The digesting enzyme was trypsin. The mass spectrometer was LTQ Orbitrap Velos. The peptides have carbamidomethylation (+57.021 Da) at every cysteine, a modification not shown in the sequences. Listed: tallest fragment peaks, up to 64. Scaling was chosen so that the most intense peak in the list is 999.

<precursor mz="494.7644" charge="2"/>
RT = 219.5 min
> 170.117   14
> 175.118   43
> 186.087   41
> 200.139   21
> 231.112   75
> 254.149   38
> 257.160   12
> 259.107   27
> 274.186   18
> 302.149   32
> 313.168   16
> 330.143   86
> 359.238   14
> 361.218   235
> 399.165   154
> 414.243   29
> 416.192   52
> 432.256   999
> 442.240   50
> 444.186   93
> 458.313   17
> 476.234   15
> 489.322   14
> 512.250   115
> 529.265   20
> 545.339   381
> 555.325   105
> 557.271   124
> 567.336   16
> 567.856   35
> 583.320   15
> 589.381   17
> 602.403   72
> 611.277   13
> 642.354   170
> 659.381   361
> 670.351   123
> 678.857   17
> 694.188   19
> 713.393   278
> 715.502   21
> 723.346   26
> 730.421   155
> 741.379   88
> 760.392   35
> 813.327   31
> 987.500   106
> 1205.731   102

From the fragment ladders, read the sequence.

Charge 2+ and m/z 494.7644 put the neutral mass of the precursor at 987.514 Da.

y ladder, read from the C-terminal end, beginning with water plus a proton (19.018):
y1 175.118: +156.100 = R
y2 274.186: +99.068 = V
y3 361.218: +87.032 = S
y4 432.256: +71.038 = A
y5 545.339: +113.083 = L/I
y6 659.381: +114.042 = N
y7 730.421: +71.040 = A
End of the y ladder to MH+: 258.10 = a gap consistent with E + E

The b ions, taken from the N-terminus, build up from a proton (1.007):
b2 259.107: +258.100 = a gap consistent with E + E
b3 330.143: +71.036 = A
b4 444.186: +114.043 = N
b5 557.271: +113.085 = L/I

Putting the steps together: [gap 258.100]ANLASVR. This is not a full sequence. L = Leu or Ile.

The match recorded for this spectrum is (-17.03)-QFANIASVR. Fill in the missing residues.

258.100 Da is (-17.03)-QF, whose residues add up to 258.100.
Whole peptide: calculated 987.514 Da, measured 987.514.

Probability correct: 0.99
Fragment assignments: 175.118 [y1]; 186.087 [internal AN]; 231.112 [a2]; 257.160 [y2-NH3]; 259.107 [b2]; 274.186 [y2]; 302.149 [a3]; 330.143 [b3]; 361.218 [y3]; 414.243 [y4-H2O]; 416.192 [a4]; 432.256 [y4]; 444.186 [b4]; 545.339 [y5]; 557.271 [b5]; 611.277 [b6-NH3]; 642.354 [y6-NH3]; 659.381 [y6]; 713.393 [y7-NH3]; 730.421 [y7]